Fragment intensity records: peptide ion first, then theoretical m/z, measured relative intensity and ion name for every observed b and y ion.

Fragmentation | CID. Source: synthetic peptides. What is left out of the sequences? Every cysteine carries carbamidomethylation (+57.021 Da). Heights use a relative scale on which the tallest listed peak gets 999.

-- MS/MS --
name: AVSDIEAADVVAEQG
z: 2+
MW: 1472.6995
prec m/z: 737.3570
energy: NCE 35
MZ|height|label
258.1448|23|b(3)
333.1405|62|y(3)
373.1718|35|b(4)
404.1776|406|y(4)
486.2558|188|b(5)
503.2460|511|y(5)
602.3144|355|y(6)
615.2985|406|b(6)
686.3356|440|b(7)
717.3414|564|y(7)
757.3727|784|b(8)
788.3785|205|y(8)
859.4156|308|y(9)
872.3996|396|b(9)
971.4680|556|b(10)
988.4582|326|y(10)
1070.5364|999|b(11)
1101.5422|55|y(11)
1141.5735|235|b(12)
1216.5692|23|y(12)
1270.6161|272|b(13)
1303.6012|14|y(13)

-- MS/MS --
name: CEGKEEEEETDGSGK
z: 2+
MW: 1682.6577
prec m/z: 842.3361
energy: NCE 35
MZ|height|label
290.0805|50|b(2)
291.1663|38|y(3)
347.1020|111|b(3)
347.1561|111|y(7)²⁺
348.1878|509|y(4)
463.2147|128|y(5)
475.1969|113|b(4)
476.1987|63|y(9)²⁺
564.2624|271|y(6)
604.2396|53|b(5)
605.2413|73|y(11)²⁺
669.2888|53|y(12)²⁺
693.3050|321|y(7)
697.7995|999|y(13)²⁺
733.2821|209|b(6)
822.3476|447|y(8)
862.3247|220|b(7)
951.3901|469|y(9)
991.3673|202|b(8)
1080.4327|463|y(10)
1120.4099|219|b(9)
1209.4753|513|y(11)
1221.4576|41|b(10)
1336.4845|524|b(11)
1337.5703|249|y(12)
1394.5918|120|y(13)

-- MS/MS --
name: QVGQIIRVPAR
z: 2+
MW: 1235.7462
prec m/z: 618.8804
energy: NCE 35
MZ|height|label
175.1190|119|y(1)
228.1343|94|b(2)
246.1561|45|y(2)
285.1557|886|b(3)
343.2088|566|y(3)
356.2348|23|y(6)²⁺
398.2454|38|b(7)²⁺
412.7769|45|y(7)²⁺
413.2143|67|b(4)
442.2773|506|y(4)
476.8062|70|y(8)²⁺
496.3060|93|b(9)²⁺
505.3169|187|y(9)²⁺
526.2984|725|b(5)
554.8511|320|y(10)²⁺
598.3784|138|y(5)
639.3824|36|b(6)
711.4624|59|y(6)
795.4835|288|b(7)
824.5465|53|y(7)
894.5519|399|b(8)
952.6050|758|y(8)
991.6047|107|b(9)
1009.6265|125|y(9)
1062.6418|999|b(10)
1108.6949|53|y(10)

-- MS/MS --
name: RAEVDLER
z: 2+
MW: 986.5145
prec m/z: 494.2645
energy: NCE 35
MZ|height|label
175.1190|222|y(1)
228.1455|22|b(2)
286.1454|5|b(5)²⁺
304.1616|14|y(2)
342.6874|1|b(6)²⁺
357.1881|88|b(3)
407.2087|4|b(7)²⁺
417.2456|920|y(3)
456.2565|52|b(4)
532.2725|29|y(4)
571.2834|999|b(5)
631.3409|103|y(5)
684.3675|127|b(6)
760.3835|47|y(6)
813.4101|357|b(7)
831.4207|124|y(7)

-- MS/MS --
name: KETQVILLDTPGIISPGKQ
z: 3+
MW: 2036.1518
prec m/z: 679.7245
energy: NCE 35
MZ|height|label
215.1264|2|y(4)²⁺
244.1292|3|b(4)²⁺
258.1448|7|b(2)
275.1714|20|y(2)
315.1845|5|y(6)²⁺
332.1928|19|y(3)
350.2054|8|b(6)²⁺
359.1925|6|b(3)
371.7265|5|y(7)²⁺
400.2372|1|y(8)²⁺
406.7475|33|b(7)²⁺
429.2456|596|y(4)
448.7636|287|y(9)²⁺
463.2895|44|b(8)²⁺
487.2511|12|b(4)
499.2875|67|y(10)²⁺
516.2776|723|y(5)
520.8030|38|b(9)²⁺
556.8010|34|y(11)²⁺
571.3268|191|b(10)²⁺
586.3195|68|b(5)
613.3430|52|y(12)²⁺
619.8531|20|b(11)²⁺
629.3617|222|y(6)
648.3639|90|b(12)²⁺
669.8850|68|y(13)²⁺
699.4036|127|b(6)
704.9059|191|b(13)²⁺
726.4271|21|y(14)²⁺
742.4457|22|y(7)
761.4480|940|b(14)²⁺
775.9612|8|y(15)²⁺
799.4672|69|y(8)
804.9640|999|b(15)²⁺
812.4876|137|b(7)
839.9905|6|y(16)²⁺
853.4904|25|b(16)²⁺
882.0011|29|b(17)²⁺
890.5144|13|y(17)²⁺
896.5200|230|y(9)
925.5717|78|b(8)
946.0486|673|b(18)²⁺
955.0356|18|y(18)²⁺
997.5677|39|y(10)
1040.5986|50|b(9)
1112.5946|44|y(11)
1141.6464|117|b(10)
1225.6787|14|y(12)
1238.6991|1|b(11)
1295.7206|8|b(12)
1338.7627|3|y(13)
1408.8046|10|b(13)
1521.8887|5|b(14)
1608.9207|8|b(15)

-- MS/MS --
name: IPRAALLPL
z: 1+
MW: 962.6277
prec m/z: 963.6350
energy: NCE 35
MZ|height|label
342.2387|14|y(3)
367.2452|49|b(3)
438.2823|22|b(4)
455.3228|4|y(4)
509.3195|36|b(5)
526.3599|9|y(5)
597.3970|4|y(6)
622.4035|150|b(6)
735.4875|518|b(7)
753.4981|464|y(7)
832.5403|283|b(8)
850.5509|999|y(8)

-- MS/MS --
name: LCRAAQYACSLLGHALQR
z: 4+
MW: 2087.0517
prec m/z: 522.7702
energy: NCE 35
MZ|height|label
175.1190|13|y(1)
208.7907|4|y(5)³⁺
244.1530|13|y(4)²⁺
251.1337|26|b(4)²⁺
274.1220|35|b(2)
286.6523|27|b(5)²⁺
303.1775|29|y(2)
303.1873|29|y(8)³⁺
312.6824|46|y(5)²⁺
332.1979|7|y(9)³⁺
341.1932|92|y(6)²⁺
350.6816|176|b(6)²⁺
385.5415|175|y(10)³⁺
397.7352|109|y(7)²⁺
409.2205|169|y(11)³⁺
416.2616|55|y(3)
430.2231|34|b(3)
432.2133|187|b(7)²⁺
454.2773|176|y(8)²⁺
463.5750|272|y(12)³⁺
467.7318|167|b(8)²⁺
487.2987|107|y(4)
497.7932|500|y(9)²⁺
501.2602|86|b(4)
506.2611|108|y(13)³⁺
534.5941|43|b(14)³⁺
547.7471|20|b(9)²⁺
553.6192|19|y(15)³⁺
558.2731|20|b(15)³⁺
572.2973|90|b(5)
577.8086|839|y(10)²⁺
591.2631|72|b(10)²⁺
595.9678|12|b(16)³⁺
605.6530|235|y(16)³⁺
613.3271|490|y(11)²⁺
624.3576|58|y(5)
647.8052|30|b(11)²⁺
681.3791|119|y(6)
694.8588|999|y(12)²⁺
700.3559|158|b(6)
704.3472|29|b(12)²⁺
732.8580|8|b(13)²⁺
758.8881|66|y(13)²⁺
794.4067|44|y(14)²⁺
794.4631|44|y(7)
801.3874|8|b(14)²⁺
829.9252|5|y(15)²⁺
836.9059|6|b(15)²⁺
863.4193|56|b(7)
893.4480|1|b(16)²⁺
907.5472|7|y(8)
934.4564|35|b(8)
957.4773|3|b(17)²⁺
994.5792|6|y(9)
1094.4869|2|b(9)
1154.6099|1|y(10)
1181.5190|1|b(10)

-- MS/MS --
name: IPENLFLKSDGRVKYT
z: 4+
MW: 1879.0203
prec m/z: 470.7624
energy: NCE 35
MZ|height|label
206.1155|1|y(3)²⁺
211.1441|4|b(2)
241.8098|1|y(6)³⁺
280.1521|1|y(7)³⁺
283.1288|5|y(2)
333.7003|1|y(5)²⁺
340.1867|1|b(3)
362.2110|203|y(6)²⁺
389.5558|1|y(10)³⁺
411.2238|1|y(3)
419.7245|2|y(7)²⁺
438.5786|8|y(11)³⁺
454.2296|4|b(4)
457.5858|1|b(12)³⁺
463.2405|5|y(8)²⁺
476.2733|1|y(12)³⁺
478.2842|1|b(8)²⁺
490.6086|1|b(13)³⁺
510.2922|1|y(4)
514.2876|9|y(13)³⁺
521.8002|1|b(9)²⁺
527.2880|7|y(9)²⁺
533.3069|4|b(14)³⁺
557.3018|96|y(14)³⁺
567.3137|3|b(5)
579.3137|131|b(10)²⁺
583.8300|37|y(10)²⁺
587.6613|4|b(15)³⁺
589.6527|999|y(15)³⁺
657.3643|8|y(11)²⁺
666.3933|1|y(5)
685.8750|1|b(12)²⁺
714.3821|7|b(6)
723.4148|1|y(6)
735.4092|1|b(13)²⁺
770.9277|15|y(13)²⁺
827.4662|3|b(7)
835.4490|3|y(14)²⁺
838.4418|1|y(7)
925.4738|1|y(8)
955.5612|1|b(8)
1053.5687|1|y(9)
1313.7212|1|y(11)

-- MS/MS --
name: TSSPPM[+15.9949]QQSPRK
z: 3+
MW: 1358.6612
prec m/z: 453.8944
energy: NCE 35
MZ|height|label
152.1106|5|y(2)²⁺
189.0870|97|b(2)
244.1530|8|y(4)²⁺
308.1823|19|y(5)²⁺
373.1718|6|b(4)
400.2667|17|y(3)
487.2987|17|y(4)
494.2556|58|y(8)²⁺
542.7820|343|y(9)²⁺
586.2980|999|y(10)²⁺
607.2852|28|b(11)²⁺
615.3573|87|y(5)
617.2599|4|b(6)
629.8141|69|y(11)²⁺
743.4158|8|y(6)
890.4512|5|y(7)
960.4091|10|b(9)

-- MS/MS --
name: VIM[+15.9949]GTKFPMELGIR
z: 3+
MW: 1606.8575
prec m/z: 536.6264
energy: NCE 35
MZ|height|label
173.1159|2|y(3)²⁺
175.1190|5|y(1)
213.1598|57|b(2)
288.2030|7|y(2)
294.1792|4|y(5)²⁺
345.2245|52|y(3)
360.1952|66|b(3)
397.2175|9|b(7)²⁺
408.2258|64|y(7)²⁺
417.2166|7|b(4)
445.7439|26|b(8)²⁺
458.3085|48|y(4)
481.7600|24|y(8)²⁺
511.2641|29|b(9)²⁺
518.2643|60|b(5)
545.8075|11|y(9)²⁺
575.7854|37|b(10)²⁺
587.3511|59|y(5)
596.3314|22|y(10)²⁺
624.8421|238|y(11)²⁺
632.3275|35|b(11)²⁺
646.3593|11|b(6)
660.8381|6|b(12)²⁺
698.3598|999|y(12)²⁺
717.3802|7|b(13)²⁺
718.3916|20|y(6)
754.9018|20|y(13)²⁺
793.4277|33|b(7)
815.4444|30|y(7)
890.4804|2|b(8)
962.5128|10|y(8)
1021.5209|4|b(9)
1090.6078|1|y(9)
1150.5635|4|b(10)
1191.6554|1|y(10)

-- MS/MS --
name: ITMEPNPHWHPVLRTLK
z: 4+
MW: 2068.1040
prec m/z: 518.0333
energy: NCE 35
MZ|height|label
147.1128|2|y(1)
173.1201|5|y(4)³⁺
181.1259|1|y(3)²⁺
215.1390|277|b(2)
243.8376|36|y(6)³⁺
259.1765|3|y(4)²⁺
260.1969|8|y(2)
276.1885|8|y(7)³⁺
346.1795|9|b(3)
361.2445|5|y(3)
365.2527|3|y(6)²⁺
413.7791|173|y(7)²⁺
415.1941|11|b(10)³⁺
429.5875|14|y(10)³⁺
447.5450|4|b(11)³⁺
460.7184|27|b(8)²⁺
461.9384|121|y(11)³⁺
475.2221|71|b(4)
480.5678|32|b(12)³⁺
482.3085|47|y(8)²⁺
553.7581|13|b(9)²⁺
572.2748|4|b(5)
575.3179|217|y(14)³⁺
575.3482|217|y(9)²⁺
603.9788|21|b(15)³⁺
622.2875|41|b(10)²⁺
630.4297|28|y(5)
641.6735|54|b(16)³⁺
643.8777|27|y(10)²⁺
670.8138|16|b(11)²⁺
686.3178|7|b(6)
692.4041|164|y(11)²⁺
720.3481|12|b(12)²⁺
729.4981|5|y(6)
749.4255|22|y(12)²⁺
783.3705|1|b(7)
797.9519|999|y(13)²⁺
826.5509|16|y(7)
854.9407|8|b(14)²⁺
862.4732|125|y(14)²⁺
905.4645|3|b(15)²⁺
920.4294|3|b(8)
927.9934|1|y(15)²⁺
963.6098|3|y(8)
1149.6891|1|y(9)
1286.7480|1|y(10)
1383.8008|1|y(11)

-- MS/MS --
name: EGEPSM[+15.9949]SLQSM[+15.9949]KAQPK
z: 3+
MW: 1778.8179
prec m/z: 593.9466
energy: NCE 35
MZ|height|label
186.6157|2|y(3)²⁺
187.0713|6|b(2)
222.1343|3|y(4)²⁺
244.1656|30|y(2)
286.1818|7|y(5)²⁺
316.1139|45|b(3)
359.6995|20|y(6)²⁺
372.2242|7|y(3)
403.2155|207|y(7)²⁺
443.2613|20|y(4)
467.2448|214|y(8)²⁺
500.1987|8|b(5)
523.7868|97|y(9)²⁺
567.3028|366|y(10)²⁺
571.3562|37|y(5)
640.8205|151|y(11)²⁺
647.2341|13|b(6)
669.2892|8|b(12)²⁺
684.3365|155|y(12)²⁺
704.8078|10|b(13)²⁺
718.3916|3|y(6)
732.8629|999|y(13)²⁺
734.2662|84|b(7)
768.8371|13|b(14)²⁺
797.3842|37|y(14)²⁺
805.4236|8|y(7)
817.3635|9|b(15)²⁺
825.8949|29|y(15)²⁺
847.3502|4|b(8)
975.4088|2|b(9)
1046.5663|1|y(9)
1209.4762|3|b(11)